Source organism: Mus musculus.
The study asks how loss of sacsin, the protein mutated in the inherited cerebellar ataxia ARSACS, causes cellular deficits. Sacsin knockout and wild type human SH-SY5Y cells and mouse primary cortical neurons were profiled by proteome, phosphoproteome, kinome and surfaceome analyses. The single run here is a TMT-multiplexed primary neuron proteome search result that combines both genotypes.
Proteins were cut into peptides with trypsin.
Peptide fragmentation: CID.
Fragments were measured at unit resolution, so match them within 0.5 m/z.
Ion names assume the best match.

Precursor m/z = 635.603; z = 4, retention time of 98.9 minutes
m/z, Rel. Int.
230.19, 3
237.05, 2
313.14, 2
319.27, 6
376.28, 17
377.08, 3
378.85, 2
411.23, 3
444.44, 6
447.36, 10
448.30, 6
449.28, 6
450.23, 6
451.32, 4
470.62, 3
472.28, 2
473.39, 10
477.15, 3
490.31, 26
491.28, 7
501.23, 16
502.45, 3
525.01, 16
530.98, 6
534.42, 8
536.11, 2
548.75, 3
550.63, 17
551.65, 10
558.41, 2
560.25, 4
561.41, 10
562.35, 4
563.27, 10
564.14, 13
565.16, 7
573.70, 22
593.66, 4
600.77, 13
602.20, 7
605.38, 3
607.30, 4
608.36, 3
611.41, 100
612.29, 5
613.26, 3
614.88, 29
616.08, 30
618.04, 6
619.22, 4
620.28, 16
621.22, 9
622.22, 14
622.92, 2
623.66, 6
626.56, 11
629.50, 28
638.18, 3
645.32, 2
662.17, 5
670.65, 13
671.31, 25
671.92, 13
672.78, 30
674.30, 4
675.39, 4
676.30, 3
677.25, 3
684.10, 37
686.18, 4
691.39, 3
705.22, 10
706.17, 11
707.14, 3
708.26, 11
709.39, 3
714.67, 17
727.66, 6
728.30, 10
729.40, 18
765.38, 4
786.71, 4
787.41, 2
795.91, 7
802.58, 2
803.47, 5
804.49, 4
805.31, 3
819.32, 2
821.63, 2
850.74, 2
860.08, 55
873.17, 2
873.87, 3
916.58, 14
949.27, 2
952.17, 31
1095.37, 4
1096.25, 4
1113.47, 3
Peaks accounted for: 860.08 b13^2, 952.17 b15^2, 614.88 y13^3, 490.31 y2, 671.31 b10^2 or y15^3, 714.67 y10^2 or b11^2, 376.28 y1, 620.28 y3-17, 916.58 b14^2, 708.26 y4 or y16-18^3, 621.22 y3-17 iso1, 491.28 y2 iso1, 377.08 y1 iso1, 821.63 y5
Peptide call: [TMT6plex]-VAQGIREEEVSYQLAFNK[TMT6plex] [confident]
Molecular formula: C108[13C]8H185N27[15N]2O34; Calculated monoisotopic mass: 2538.3848 Da; Share of listed intensity explained: 27%; Bond coverage: 6 of 17; Source protein: Exocyst complex component 1 (Exoc1, Q8R3S6); Organism: Mus musculus; Observed mass: 2538.383 Da